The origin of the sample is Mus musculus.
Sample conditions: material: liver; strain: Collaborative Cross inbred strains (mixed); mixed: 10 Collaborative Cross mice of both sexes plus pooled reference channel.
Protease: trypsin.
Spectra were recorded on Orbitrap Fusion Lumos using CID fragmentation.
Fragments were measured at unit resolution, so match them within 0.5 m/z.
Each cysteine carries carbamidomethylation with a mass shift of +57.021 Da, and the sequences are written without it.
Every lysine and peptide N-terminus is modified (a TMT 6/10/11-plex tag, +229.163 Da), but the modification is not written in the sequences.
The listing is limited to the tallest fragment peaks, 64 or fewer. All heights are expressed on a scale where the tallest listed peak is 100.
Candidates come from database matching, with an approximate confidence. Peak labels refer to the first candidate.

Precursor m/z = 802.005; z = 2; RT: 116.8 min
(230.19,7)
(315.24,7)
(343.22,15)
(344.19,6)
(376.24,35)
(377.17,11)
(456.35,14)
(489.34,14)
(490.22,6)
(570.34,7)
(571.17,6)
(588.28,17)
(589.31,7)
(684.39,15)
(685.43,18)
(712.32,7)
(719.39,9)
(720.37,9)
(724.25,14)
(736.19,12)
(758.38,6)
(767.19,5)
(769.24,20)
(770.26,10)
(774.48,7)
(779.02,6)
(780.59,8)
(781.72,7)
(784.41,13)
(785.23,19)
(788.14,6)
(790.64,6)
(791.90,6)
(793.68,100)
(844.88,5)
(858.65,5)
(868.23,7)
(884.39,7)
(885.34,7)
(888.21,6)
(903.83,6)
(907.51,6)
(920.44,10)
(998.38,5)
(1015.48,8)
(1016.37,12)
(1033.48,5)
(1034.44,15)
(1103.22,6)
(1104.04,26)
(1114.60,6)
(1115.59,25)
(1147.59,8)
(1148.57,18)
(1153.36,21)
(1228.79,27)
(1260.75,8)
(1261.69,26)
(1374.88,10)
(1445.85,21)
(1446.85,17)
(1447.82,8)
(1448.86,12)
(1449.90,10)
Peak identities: 376.24 -> y1+, 489.34 -> y2+, 588.28 -> y3+, 719.39 -> y4+, 1033.48 -> y7+, 1147.59 -> y8+, 1260.75 -> y9+, 343.22 -> b1+, 456.35 -> b2+, 684.39 -> b4+, 884.39 -> b6+, 1015.48 -> b7+, 1114.60 -> b8+, 998.38 -> b7-NH3+, 315.24 -> a1+, 377.17 -> y1+ isotope, 490.22 -> y2+ isotope, 589.31 -> y3+ isotope
Potential peptides:
  ILNNLSMVIK (99%)
PTMs: only the fixed ones | Formula: C67[13C]8H133N15[15N]2O18S | Calculated monoisotopic mass: 1601.9944 Da | Share of listed intensity explained: 24% | Cleavages seen: 8 of 9 | Source protein: Bile salt export pump (Abcb11, Q9QY30) | Protein positions: 437-446 | Protein's organism: Mus musculus